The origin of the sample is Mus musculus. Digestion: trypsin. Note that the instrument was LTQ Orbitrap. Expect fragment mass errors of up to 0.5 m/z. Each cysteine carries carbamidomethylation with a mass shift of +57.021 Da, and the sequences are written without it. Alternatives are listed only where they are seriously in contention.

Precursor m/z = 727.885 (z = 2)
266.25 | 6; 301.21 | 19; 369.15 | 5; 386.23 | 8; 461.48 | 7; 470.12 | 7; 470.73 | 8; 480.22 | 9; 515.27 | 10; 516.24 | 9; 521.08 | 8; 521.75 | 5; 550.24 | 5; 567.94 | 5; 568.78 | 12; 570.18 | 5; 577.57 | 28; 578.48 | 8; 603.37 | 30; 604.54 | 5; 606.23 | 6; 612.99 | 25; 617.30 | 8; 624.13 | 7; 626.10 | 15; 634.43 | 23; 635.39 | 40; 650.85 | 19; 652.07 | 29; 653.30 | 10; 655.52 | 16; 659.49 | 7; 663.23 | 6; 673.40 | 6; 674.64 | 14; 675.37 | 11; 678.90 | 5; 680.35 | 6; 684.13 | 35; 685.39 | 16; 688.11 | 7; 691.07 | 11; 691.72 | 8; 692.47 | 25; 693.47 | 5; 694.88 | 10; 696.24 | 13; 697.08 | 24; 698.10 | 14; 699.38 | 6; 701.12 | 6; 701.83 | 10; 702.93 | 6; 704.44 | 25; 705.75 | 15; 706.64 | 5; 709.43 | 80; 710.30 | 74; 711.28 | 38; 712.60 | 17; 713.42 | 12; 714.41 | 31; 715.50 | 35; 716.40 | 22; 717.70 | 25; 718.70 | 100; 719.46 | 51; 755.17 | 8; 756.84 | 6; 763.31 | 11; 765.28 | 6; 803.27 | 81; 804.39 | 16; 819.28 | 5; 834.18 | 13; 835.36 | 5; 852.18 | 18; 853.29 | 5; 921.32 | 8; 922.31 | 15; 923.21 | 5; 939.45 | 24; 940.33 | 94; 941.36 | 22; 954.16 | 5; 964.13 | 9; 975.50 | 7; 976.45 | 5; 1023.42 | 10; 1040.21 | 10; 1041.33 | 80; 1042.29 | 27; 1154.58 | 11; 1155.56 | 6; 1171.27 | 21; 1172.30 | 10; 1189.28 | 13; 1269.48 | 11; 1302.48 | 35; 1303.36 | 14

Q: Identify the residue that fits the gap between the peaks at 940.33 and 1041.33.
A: gap=101.00; residue=threonine (T); residue mass=101.05

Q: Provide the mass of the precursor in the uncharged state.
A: 1453.755 Da, i.e. (m/z − 1.00728) × 2.

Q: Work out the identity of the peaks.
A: 266.25 is y2, 603.37 is y5, 803.27 is y7, 940.33 is y8, 1041.33 is y9, 521.08 is y9^2, 1154.58 is y10, 1269.48 is y11, 635.39 is y11^2, 692.47 is y12^2, 515.27 is b5, 652.07 is b6, 852.18 is b8, 939.45 is b9, 1189.28 is b11, 1302.48 is b12, 699.38 is y6-NH3, 1023.42 is y9-H2O, 834.18 is b8-H2O, 921.32 is b9-H2O, 1171.27 is b11-H2O, 624.13 is a6, 922.31 is b9-NH3 or y8-H2O, 718.70 is parent-H2O^2, 604.54 is y5 iso1, 804.39 is y7 iso1, 853.29 is b8 iso1, 941.36 is y8 iso1, 1042.29 is y9 iso1, 1155.56 is y10 iso1, 1172.30 is b11-H2O iso1, 1303.36 is b12 iso1

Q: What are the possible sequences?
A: ANDLTHSLSSYLK(+6.02) (confidence 99%)

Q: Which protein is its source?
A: Protein CMSS1 (Cmss1, Q9CZT6), residues 122 to 134.

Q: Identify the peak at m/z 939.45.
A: m/z 939.45 is assigned as b9, that is, the first 9 residues (ANDLTHSLS), charge 1+.

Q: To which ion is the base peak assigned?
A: The m/z 718.70 peak is parent-H2O^2, meaning the whole peptide after loss of water.